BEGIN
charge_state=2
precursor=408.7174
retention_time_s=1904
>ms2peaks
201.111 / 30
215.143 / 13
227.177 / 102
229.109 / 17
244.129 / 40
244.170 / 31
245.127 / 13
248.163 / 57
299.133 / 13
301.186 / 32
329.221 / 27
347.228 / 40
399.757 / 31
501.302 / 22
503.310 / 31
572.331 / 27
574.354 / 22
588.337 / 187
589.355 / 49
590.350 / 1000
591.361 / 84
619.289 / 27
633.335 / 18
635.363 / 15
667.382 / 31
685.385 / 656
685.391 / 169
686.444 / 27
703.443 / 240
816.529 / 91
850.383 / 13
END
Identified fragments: {"y2 +PK": 244.170, "y3 +G": 301.186, "y5 +IS": 501.302, "y6 +S": 588.337, "y7 +P": 685.391, "y7-H2O": 667.382}
Ranked matches: {"MPSISGPK": 0.90}
PTMs: none | Theoretical neutral mass: 815.4211 Da | Error: -1.1 ppm | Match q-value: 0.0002

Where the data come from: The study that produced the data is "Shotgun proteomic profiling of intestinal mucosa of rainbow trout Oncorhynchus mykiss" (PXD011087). Sample source (organism): Oncorhynchus mykiss. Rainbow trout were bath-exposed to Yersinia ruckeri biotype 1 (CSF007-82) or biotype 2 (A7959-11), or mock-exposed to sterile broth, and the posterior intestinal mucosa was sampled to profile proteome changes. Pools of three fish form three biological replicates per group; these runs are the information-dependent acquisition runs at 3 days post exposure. The digestion used trypsin. Data were collected on TripleTOF 5600.